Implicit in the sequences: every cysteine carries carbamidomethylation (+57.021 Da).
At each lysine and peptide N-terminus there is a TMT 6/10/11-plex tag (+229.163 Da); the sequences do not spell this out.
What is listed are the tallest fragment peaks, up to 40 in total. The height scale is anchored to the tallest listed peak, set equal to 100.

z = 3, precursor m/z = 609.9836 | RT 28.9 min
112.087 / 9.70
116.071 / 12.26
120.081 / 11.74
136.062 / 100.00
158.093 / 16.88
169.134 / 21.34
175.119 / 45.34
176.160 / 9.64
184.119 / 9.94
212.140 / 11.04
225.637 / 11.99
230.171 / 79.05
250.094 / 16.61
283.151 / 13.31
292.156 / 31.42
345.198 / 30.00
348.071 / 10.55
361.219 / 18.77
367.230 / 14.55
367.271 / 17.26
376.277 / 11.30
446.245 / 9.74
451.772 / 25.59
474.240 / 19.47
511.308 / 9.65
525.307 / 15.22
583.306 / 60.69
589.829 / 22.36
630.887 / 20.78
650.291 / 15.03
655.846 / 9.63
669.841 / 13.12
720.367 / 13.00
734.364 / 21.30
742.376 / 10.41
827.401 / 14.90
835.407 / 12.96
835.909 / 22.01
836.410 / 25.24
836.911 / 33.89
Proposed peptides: {"DEAKFECEVSR": "99%"}
Chemical formula: C72[13C]8H128N18[15N]2O26S | Precursor mass error: +2.8 ppm | Share of listed intensity explained: 41% | Cleavages seen: 8 of 10 | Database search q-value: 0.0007 | Taxon: Mus musculus | Order not fixed by the main ion series: A3-K4, V9-S10
Identified fragments:
mz,ion
230.17,tag ion
175.12,y(1)
345.20,b(1)
451.77,b(4)²⁺
589.83,b(6)²⁺
734.36,b(8)²⁺
474.24,b(2)
361.22,y(3)
158.09,y(1)-NH3
525.31,b(5)²⁺
650.29,y(5)
669.84,b(7)²⁺
120.08,imm. F
742.38,y(10)²⁺
446.25,a(2)
112.09,imm. R-NH3

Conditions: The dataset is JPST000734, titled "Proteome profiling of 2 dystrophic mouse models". This one is from Mus musculus. Sample conditions: strain: C57BL/6 background; material: tibialis anterior muscle; health: mixed: healthy and Duchenne muscular dystrophy models; time: 80 weeks of age; multiplexed genotypes: wild type, mdx, mdx52 (3 mice each); fraction: IEF fraction 41. For digestion, trypsin was used. Mass spectrometer Q Exactive, fragmentation HCD.